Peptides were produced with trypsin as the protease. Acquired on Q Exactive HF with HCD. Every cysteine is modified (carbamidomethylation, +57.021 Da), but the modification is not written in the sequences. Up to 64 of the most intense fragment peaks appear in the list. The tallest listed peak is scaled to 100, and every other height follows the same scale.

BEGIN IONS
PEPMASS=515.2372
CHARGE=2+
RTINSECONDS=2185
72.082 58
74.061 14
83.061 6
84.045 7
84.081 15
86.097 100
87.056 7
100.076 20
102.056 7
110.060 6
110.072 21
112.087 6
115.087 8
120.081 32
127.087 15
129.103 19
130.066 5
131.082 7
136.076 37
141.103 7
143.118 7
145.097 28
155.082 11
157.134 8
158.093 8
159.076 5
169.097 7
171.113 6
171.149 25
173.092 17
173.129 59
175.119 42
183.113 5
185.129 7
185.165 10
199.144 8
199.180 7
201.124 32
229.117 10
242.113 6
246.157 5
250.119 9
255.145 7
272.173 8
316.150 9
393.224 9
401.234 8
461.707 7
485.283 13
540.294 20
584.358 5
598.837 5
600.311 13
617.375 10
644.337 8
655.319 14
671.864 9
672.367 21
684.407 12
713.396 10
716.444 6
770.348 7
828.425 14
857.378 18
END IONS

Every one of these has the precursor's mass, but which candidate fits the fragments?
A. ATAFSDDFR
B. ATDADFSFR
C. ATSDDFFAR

C; ATSDDFFAR. A count of matched b and y ions gives 3 for A, 3 for B and 8 for C.

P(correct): 0.99
Peak labels:
immonium T 74.06
immonium R-17 112.09
immonium F 120.08
a2 145.10
b2-18 155.08
y1-17 158.09
b2 173.09
y1 175.12
b3-18 242.11
y2 246.16
y3 393.22
y4 540.29
y5 655.32
y6 770.35
y7 857.38